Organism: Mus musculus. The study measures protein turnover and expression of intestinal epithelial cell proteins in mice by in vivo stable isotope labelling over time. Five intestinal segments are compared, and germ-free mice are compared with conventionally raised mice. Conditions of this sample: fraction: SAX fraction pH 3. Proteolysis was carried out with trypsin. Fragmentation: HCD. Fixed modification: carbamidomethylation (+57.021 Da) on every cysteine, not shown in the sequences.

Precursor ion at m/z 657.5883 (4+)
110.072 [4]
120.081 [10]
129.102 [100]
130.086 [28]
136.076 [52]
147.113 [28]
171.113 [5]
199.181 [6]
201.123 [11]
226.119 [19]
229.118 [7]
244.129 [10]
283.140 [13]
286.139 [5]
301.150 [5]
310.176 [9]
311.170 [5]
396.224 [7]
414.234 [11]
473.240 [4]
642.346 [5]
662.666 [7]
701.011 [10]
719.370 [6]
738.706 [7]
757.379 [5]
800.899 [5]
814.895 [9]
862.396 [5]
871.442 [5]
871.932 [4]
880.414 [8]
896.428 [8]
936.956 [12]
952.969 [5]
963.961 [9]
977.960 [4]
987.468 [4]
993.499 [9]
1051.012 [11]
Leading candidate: IGDKLDIICPRAEAGRPYEYYK
Match confidence: very strong
Mods: only the fixed ones; Molecular formula: C118H183N31O35S; Calculated mass: 2626.3214 Da; Mass error: +1.0 ppm; Intensity explained: 74%; Bond coverage: 11 of 21; Protein match: Ephrin-B1 (Efnb1, P52795); Taxon: Mus musculus; Observed mass: 2626.324 Da
Ions assigned: y1-18 129.102 | imm. Y 136.076 | y1-17 130.086 | y1 147.113 | y15^2+ 936.956 | b4 414.234 | internal LD-28 201.123 | y17^2+ 1051.012 | y17^3+ 701.011 | internal DK 244.129 | y2 310.176 | y16^2+ 993.499 | y14^2+ 880.414 | b4-18 396.224 | y18^3+ 738.706 | y16^3+ 662.666 | internal LD 229.118 | b3 286.139 | internal GDK 301.150 | y6 862.396 | b6 642.346 | b2 171.113 | y3 473.240